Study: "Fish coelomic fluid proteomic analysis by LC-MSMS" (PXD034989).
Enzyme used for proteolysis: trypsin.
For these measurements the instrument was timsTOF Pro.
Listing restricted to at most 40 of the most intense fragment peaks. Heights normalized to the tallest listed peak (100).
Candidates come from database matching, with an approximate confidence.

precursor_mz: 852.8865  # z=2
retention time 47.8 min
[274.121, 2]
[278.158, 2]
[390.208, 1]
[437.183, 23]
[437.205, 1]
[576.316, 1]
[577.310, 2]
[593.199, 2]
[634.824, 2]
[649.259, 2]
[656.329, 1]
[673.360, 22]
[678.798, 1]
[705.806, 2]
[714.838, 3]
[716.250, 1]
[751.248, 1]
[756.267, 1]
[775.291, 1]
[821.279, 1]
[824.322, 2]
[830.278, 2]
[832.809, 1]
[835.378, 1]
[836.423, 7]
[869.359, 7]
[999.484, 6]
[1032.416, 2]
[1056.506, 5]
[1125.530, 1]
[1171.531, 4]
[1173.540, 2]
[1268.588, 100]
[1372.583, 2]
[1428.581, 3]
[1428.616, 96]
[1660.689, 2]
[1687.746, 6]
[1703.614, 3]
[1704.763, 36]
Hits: {"YIC[+57.0215]PDGYYPSVQSR": "firm"}
Mods: carbamidomethylation on C3
Calculated mass: 1703.7614 Da
Mass error: -1.7 ppm
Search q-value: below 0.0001
Order not shown by the fragments: Y1-I2, P9-V11, Q12-R14
Labelled peaks:
274.12: IC[+57.0215] internal
390.21: y3
437.18: b3
649.26: b5
656.33: y6-NH3
673.36: y6
705.81: y12-H2O++
836.42: y7
999.48: y8
1032.42: b8
1056.51: y9
1171.53: y10
1268.59: y11
1428.62: y12
1704.76: prec